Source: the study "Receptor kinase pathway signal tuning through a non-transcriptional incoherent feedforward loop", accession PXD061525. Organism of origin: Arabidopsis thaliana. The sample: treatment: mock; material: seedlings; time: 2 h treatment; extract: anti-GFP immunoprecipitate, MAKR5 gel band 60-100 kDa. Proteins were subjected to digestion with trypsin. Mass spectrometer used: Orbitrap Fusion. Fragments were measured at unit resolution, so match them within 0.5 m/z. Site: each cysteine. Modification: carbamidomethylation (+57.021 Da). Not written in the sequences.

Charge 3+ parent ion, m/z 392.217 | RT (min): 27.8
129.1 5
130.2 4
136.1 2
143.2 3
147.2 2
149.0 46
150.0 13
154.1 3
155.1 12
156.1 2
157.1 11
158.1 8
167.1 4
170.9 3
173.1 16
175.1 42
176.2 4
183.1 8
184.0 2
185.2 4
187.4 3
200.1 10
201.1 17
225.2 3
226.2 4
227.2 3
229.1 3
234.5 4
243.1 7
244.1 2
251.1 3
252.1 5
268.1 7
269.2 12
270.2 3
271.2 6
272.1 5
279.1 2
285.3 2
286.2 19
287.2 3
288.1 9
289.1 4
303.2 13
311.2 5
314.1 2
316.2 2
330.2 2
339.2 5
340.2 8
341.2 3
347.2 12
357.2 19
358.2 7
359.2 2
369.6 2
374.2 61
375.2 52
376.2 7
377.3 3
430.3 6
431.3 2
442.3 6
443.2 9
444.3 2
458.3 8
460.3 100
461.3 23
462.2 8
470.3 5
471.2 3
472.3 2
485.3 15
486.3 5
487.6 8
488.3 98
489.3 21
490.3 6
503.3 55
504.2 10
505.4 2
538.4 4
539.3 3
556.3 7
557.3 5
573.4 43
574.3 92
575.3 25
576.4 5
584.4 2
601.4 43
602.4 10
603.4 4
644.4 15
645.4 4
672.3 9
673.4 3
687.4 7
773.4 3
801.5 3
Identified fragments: 175.1 (y1), 303.2 (y2), 374.2 (y3), 503.3 (y4), 574.3 (y5), 687.4 (y6), 288.1 (b2), 488.3 (b4), 601.4 (b5), 672.3 (b6), 801.5 (b7), 157.1 (y1-H2O), 286.2 (y2-NH3), 485.3 (y4-H2O), 470.3 (b4-H2O), 129.1 (a1), 347.2 (a3), 460.3 (a4), 357.2 (b3-H2O or y3-NH3), 489.3 (b4+i), 504.2 (y4+i), 575.3 (y5+i), 602.4 (b5+i), 673.4 (b6+i)
Leading candidate: RMSLLAEAQR [99%]
Modifications: none | Formula: C48H87N17O15S | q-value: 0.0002 | Order not fixed by the main ion series: R1-M2, S3-L4